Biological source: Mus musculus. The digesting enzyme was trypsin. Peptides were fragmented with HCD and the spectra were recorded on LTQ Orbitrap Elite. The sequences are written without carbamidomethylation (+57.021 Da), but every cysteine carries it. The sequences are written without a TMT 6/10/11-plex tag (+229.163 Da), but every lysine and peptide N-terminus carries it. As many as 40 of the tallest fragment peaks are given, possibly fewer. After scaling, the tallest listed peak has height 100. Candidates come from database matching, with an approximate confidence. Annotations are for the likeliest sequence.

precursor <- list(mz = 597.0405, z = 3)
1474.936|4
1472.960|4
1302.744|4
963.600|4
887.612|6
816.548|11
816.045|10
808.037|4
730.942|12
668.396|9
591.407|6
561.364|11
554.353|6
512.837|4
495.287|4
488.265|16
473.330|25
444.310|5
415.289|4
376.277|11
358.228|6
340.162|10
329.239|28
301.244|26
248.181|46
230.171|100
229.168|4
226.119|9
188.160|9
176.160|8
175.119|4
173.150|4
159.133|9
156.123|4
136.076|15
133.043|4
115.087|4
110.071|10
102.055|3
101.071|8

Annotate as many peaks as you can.
y1 +K 376.277, y2 +P 473.330, y4 +GK 887.612, y4^2 444.310, y5^2 +H 512.837, y6^2 +P 561.364, y9^2 +PQN 730.942, b1 +V 329.239, b3 +PQ 554.353, b4 +N 668.396, a1 301.244, internal-PQN 340.162, imm(Q) 101.071, imm(H) 110.071, tag ion 230.171

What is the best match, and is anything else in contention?
  VPQNPHGKPK (secure, 99%)